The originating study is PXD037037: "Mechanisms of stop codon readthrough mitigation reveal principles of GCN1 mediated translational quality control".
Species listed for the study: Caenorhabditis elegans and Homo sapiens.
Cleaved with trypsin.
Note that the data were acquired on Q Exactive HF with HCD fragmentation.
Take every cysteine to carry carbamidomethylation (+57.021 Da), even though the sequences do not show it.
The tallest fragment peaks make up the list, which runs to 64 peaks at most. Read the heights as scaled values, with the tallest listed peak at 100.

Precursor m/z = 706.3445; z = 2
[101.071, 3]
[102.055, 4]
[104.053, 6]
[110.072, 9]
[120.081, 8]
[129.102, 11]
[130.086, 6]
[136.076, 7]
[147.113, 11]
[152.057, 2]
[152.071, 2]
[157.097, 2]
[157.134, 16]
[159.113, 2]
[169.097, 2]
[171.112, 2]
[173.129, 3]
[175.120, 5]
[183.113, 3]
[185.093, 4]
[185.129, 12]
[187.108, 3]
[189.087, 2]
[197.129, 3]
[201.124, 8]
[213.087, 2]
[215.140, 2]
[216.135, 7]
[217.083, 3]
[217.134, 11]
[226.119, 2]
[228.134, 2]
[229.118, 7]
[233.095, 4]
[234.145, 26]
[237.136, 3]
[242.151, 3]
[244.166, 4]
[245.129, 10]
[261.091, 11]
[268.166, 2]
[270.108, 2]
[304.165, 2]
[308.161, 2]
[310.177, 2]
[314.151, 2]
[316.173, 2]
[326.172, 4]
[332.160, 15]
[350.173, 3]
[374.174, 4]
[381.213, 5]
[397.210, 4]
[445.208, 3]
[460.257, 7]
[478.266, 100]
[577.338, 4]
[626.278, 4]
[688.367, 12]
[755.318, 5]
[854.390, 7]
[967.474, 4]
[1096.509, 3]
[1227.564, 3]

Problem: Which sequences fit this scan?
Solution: AIMEIVENDSYK
Assignment confidence: near certain, 99%

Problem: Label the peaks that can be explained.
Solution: 102.055 [E immonium] | 104.053 [M immonium] | 129.102 [y1-H2O] | 130.086 [y1-NH3] | 136.076 [Y immonium] | 147.113 [y1] | 157.134 [a2] | 185.129 [b2] | 310.177 [y2] | 316.173 [b3] | 374.174 [internal IME] | 397.210 [y3] | 445.208 [b4] | 626.278 [y5] | 755.318 [y6] | 854.390 [y7] | 967.474 [y8] | 1096.509 [y9] | 1227.564 [y10]

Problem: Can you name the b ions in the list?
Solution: b2, b3 and b4.

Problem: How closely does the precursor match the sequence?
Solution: The mass error is +3.1 ppm, as the calculated m/z is 706.3423.

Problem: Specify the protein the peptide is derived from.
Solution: UDP-glucuronosyltransferase (ugt-62, Q21603, Caenorhabditis elegans), residues 428 to 439.